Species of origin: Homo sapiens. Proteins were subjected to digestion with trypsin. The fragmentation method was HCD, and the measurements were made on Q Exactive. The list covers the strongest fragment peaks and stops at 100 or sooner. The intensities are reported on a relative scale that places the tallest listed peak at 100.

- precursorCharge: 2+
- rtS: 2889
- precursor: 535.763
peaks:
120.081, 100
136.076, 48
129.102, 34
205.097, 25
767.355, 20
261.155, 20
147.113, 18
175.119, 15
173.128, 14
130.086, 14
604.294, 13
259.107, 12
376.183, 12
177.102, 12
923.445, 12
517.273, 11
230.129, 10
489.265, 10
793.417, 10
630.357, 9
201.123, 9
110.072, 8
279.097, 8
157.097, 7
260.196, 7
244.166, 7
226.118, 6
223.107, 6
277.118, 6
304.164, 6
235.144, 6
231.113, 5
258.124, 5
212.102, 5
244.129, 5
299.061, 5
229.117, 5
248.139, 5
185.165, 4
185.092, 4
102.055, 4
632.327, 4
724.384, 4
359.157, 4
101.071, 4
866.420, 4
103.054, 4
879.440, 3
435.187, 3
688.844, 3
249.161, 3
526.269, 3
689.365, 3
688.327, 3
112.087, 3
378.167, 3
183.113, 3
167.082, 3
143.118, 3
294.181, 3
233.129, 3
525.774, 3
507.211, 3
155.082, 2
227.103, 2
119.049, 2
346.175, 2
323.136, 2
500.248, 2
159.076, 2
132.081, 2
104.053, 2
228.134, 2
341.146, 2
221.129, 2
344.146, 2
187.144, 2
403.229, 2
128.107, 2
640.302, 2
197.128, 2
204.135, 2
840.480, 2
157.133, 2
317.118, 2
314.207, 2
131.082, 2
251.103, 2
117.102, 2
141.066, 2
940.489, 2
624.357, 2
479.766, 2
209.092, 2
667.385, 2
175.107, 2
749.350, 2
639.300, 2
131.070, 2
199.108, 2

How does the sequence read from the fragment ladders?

Precursor (2+) at m/z 535.763: neutral mass 1069.511 Da.

y series, C-terminal end first, starting from the mass of water plus a proton (19.018):
y1 147.113: +128.095 = K
y2 261.155: +114.042 = N
y3 376.183: +115.028 = D
y4 489.265: +113.082 = L/I
y5 604.294: +115.029 = D
y6 767.355: +163.061 = Y
y7 866.420: +99.065 = V
y8 923.445: +57.025 = G
The gap from the last y ion to the whole peptide (MH+) is 147.07, which corresponds to F

b ladder as read from the N-terminus, with a proton (1.007) as the base:
b2 205.097: +204.090 = a mass that would fit F + G
b3 304.164: +99.067 = V

Sequence matched: FGVYDIDNK (theoretical mass 1069.508 Da). Telling L from I takes more than these masses.

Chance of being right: 0.99
Ion assignments:
* 120.081 = F immonium
* 136.076 = Y immonium
* 129.102 = y1-H2O
* 205.097 = b2
* 767.355 = y6
* 261.155 = y2
* 147.113 = y1
* 130.086 = y1-NH3
* 604.294 = y5
* 376.183 = y3
* 177.102 = a2
* 923.445 = y8
* 489.265 = y4
* 201.123 = int DI-CO
* 279.097 = int YD
* 157.097 = int GV
* 304.164 = b3
* 244.129 = y2-NH3
* 229.117 = int DI
* 359.157 = y3-NH3
* 866.420 = y7
* 435.187 = int GVYD
* 378.167 = int VYD
* 507.211 = int YDID
* 344.146 = int DID
* 251.103 = int YD-CO
* 749.350 = y6-H2O